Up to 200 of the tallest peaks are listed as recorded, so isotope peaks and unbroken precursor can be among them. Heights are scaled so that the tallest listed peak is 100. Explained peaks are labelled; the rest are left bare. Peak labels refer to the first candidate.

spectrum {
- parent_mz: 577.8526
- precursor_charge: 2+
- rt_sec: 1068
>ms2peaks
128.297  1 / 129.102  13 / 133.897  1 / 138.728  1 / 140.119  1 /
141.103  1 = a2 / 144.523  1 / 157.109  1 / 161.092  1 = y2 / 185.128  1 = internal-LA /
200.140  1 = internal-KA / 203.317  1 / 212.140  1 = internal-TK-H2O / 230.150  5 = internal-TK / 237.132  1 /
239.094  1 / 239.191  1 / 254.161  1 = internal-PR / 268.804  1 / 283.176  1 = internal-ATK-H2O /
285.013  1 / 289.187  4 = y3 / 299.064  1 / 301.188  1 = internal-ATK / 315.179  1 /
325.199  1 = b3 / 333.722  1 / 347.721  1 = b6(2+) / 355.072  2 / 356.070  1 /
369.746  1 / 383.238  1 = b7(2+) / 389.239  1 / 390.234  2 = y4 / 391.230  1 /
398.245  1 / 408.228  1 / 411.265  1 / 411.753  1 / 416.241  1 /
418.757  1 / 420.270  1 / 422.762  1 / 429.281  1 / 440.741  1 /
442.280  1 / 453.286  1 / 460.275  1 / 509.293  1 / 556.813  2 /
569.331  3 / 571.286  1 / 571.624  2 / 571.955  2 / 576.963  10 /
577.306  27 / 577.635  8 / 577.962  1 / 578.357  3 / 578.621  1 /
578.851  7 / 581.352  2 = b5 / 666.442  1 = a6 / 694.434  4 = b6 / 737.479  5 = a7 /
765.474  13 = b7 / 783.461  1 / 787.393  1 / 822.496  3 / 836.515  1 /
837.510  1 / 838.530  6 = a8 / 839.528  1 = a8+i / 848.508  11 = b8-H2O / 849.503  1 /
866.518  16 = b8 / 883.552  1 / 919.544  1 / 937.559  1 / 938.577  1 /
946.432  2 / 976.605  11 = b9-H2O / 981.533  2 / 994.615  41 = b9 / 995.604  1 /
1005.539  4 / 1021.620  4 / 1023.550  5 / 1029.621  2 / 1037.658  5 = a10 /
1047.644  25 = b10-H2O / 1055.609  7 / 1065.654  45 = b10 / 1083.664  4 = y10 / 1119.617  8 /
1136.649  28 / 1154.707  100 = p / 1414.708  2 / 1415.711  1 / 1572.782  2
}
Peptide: APRKQLATKAA - high
Mods: none; Formula: C50H91N17O14; Calculated monoisotopic mass: 1153.6931 Da; Explained intensity: 64%; Bonds covered: 8 of 10; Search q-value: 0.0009; Precursor neutral mass: 1153.691 Da; Stretches of unproven order: P2-R3, K4-Q5

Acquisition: The origin of the sample is Homo sapiens. Undigested sample; no protease applied. Measured on Q Exactive.